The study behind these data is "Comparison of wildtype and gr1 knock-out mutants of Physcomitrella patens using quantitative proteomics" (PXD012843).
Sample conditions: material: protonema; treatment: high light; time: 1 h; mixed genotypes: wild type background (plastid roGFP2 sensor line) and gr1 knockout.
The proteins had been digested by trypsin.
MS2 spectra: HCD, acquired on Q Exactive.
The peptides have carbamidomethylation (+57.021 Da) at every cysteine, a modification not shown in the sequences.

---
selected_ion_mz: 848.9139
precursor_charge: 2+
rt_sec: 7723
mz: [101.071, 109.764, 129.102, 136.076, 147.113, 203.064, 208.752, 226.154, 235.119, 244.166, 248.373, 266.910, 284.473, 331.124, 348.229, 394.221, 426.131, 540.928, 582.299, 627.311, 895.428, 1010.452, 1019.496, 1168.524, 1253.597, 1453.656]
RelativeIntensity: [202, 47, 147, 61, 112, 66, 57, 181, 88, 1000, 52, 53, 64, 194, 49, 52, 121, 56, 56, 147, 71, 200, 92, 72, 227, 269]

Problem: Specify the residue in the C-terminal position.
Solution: K, lysine.

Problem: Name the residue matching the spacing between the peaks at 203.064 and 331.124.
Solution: Observed difference: 128.060. Matching residue: glutamine (Q). Residue mass: 128.059.

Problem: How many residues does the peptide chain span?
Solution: It contains 15 residues.

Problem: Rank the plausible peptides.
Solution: SDQLPHFEVDAVDPK (prob. 99%)

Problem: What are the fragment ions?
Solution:
147.113 → y1
244.166 → y2
1019.496 → y9
1253.597 → y11
627.311 → y11++
203.064 → b2
331.124 → b3
1168.524 → b10
1453.656 → b13
129.102 → y1-H2O
226.154 → y2-H2O
235.119 → PH internal
101.071 → Imm-Q

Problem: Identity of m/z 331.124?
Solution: m/z 331.124, ion b3, the first 3 residues (SDQ), charge 1+.